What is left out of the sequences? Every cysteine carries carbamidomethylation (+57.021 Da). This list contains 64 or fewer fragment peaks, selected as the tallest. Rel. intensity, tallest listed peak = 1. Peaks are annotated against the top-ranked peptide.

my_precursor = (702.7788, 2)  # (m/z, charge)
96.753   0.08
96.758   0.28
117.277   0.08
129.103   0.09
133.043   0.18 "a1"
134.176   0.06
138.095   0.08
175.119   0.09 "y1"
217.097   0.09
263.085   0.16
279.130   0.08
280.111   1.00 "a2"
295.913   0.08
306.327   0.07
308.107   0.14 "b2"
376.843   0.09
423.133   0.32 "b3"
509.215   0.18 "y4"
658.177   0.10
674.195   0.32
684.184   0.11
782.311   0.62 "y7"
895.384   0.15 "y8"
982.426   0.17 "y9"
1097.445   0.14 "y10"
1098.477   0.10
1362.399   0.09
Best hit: CFDSLGTDSSCR
Estimated confidence: firm, 99%
Error: -1.1 ppm | Share of listed intensity explained: 60% | Bonds covered: 6 of 11 | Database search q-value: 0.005 | Precursor neutral mass: 1403.543 Da | Peptide ends: one end was not made by the enzyme | Order not shown by the fragments: C1-F2, G6-D8, S9-C11

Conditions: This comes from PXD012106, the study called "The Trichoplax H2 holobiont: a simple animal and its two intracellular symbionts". The specimen is from Trichoplax sp. H2. Recorded for this sample: material: whole animals. Protease used: trypsin. The peptide ions were fragmented by HCD; the mass spectrometer was Q Exactive.